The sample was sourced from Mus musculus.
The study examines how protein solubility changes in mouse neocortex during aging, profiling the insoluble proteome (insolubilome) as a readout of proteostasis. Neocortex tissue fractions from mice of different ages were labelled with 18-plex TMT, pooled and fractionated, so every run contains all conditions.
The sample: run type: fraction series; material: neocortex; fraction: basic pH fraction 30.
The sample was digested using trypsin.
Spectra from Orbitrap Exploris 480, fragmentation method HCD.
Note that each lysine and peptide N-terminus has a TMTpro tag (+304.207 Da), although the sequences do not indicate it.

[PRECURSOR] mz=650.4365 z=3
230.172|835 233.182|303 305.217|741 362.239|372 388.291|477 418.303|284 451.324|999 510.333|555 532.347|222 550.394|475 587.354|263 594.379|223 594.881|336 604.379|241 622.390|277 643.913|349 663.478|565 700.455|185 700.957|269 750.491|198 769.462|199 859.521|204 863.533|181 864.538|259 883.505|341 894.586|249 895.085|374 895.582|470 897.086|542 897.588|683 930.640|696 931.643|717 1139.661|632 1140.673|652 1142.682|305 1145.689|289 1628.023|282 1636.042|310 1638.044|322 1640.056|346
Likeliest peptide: GPQKPAVLVK
Match probability: 0.99
Next best: nothing close
Mods: only the fixed ones
Theoretical neutral mass: 1948.2655 Da
Share of listed intensity explained: 40%
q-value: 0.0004
From protein: Dihydroorotate dehydrogenase (quinone), mitochondrial (Dhodh, O35435)
Protein positions: 245-254
Species: Mus musculus
Stretches of unproven order: P2-Q3, P5-A6
Marked peaks: [(451.324, "y(1)"), (550.394, "y(2)"), (663.478, "y(3)"), (930.640, "y(6)"), (362.239, "b(1)"), (587.354, "b(3)"), (510.333, "b(4)++"), (594.379, "b(6)++"), (643.913, "b(7)++"), (700.455, "b(8)++"), (305.217, "whole tag"), (700.957, "b(8)++ isotope"), (931.643, "y(6) isotope")]